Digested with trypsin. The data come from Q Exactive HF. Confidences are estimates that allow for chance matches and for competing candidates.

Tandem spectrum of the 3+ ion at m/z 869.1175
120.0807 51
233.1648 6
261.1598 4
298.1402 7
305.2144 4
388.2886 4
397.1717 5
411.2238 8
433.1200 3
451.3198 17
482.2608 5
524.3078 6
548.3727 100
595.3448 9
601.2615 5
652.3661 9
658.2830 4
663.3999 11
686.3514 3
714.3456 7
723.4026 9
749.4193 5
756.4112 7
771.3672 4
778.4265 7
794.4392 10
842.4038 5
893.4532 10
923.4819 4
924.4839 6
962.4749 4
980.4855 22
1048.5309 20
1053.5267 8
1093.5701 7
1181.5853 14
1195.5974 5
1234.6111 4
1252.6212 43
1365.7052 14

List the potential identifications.
IPEALAGPPSDFGLFLSDDDPK(tmtpro) (firm)

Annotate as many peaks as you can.
F immonium (120.0807); int(LF-28) (233.1648); int(LF) (261.1598); int(PEA) (298.1402); tag ion (305.2144); int(PPSD) (397.1717); b4 (411.2238); int(SDDD) (433.1200); y1 (451.3198); int(PEALA) (482.2608); b5 (524.3078); y2 (548.3727); b6 (595.3448); int(PPSDFG) (601.2615); b7 (652.3661); y3 (663.3999); b8 (749.4193); y4 (778.4265); y5 (893.4532); y6-18 (962.4749); y6 (980.4855); b11 (1048.5309); y7 (1093.5701); b12 (1195.5974); b13-18 (1234.6111); b13 (1252.6212); b14 (1365.7052)

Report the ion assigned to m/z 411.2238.
m/z 411.2238 corresponds to b4, i.e. the first 4 residues (IPEA), charge 1+.

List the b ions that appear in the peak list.
b4, b5, b6, b7, b8, b11, b12, b13 and b14.